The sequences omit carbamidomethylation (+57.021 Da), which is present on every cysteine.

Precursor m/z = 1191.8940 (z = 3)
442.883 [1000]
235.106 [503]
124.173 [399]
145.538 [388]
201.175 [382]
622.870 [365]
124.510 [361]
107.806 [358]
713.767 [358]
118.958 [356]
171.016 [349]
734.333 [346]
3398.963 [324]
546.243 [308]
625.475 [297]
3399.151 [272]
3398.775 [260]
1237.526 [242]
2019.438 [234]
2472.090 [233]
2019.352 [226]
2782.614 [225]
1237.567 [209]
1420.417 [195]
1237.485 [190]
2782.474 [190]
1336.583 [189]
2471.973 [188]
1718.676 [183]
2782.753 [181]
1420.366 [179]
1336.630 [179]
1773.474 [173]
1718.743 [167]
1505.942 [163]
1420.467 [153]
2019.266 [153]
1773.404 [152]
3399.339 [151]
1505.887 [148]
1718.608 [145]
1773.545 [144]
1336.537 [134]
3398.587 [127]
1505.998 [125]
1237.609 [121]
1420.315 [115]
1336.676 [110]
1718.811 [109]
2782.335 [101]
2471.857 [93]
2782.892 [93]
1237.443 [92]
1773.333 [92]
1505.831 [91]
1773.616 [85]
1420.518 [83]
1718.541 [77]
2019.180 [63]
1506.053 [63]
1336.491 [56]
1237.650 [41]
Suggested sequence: SFVEVYESVNQISQQEEQIVTAMAEQENTSR, probability 60%
Neutral mass: 3572.660 Da
Explained peaks: {"235.106": "b2", "734.333": "y6", "1237.567": "y11", "1336.630": "y12"}

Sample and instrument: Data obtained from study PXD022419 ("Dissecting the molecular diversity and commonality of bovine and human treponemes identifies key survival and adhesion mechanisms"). Protease used: trypsin. Spectrometer: Q Exactive.